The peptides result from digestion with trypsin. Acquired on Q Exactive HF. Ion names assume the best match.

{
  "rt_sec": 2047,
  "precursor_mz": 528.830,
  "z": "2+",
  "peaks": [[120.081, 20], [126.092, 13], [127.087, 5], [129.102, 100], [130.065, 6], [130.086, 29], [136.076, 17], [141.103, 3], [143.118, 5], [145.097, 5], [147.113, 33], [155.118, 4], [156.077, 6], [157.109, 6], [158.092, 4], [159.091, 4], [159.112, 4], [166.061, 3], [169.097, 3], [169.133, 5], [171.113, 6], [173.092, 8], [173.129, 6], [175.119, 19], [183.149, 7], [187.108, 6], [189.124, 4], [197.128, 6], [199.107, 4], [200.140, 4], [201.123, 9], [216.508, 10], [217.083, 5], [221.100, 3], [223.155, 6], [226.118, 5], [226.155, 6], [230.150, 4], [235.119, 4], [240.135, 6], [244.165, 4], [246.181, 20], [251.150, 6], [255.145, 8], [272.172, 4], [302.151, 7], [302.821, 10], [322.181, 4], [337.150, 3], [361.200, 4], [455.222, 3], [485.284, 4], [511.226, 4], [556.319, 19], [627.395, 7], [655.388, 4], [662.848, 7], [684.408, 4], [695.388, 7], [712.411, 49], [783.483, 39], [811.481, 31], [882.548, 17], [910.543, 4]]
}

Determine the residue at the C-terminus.
K = lysine.

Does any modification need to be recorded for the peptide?
Modifications to report: none.

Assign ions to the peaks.
y(1)-18 = 129.102 | y(1)-17 = 130.086 | y(1) = 147.113 | y(2) = 246.181 | b(4) = 485.284 | b(5) = 556.319 | a(6) = 627.395 | b(6) = 655.388 | b(7)-17 = 695.388 | b(7) = 712.411 | a(8) = 783.483 | b(8) = 811.481 | y(9)-18 = 882.548 | b(9) = 910.543

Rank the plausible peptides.
RQTVAVGVVK (confidence 99%)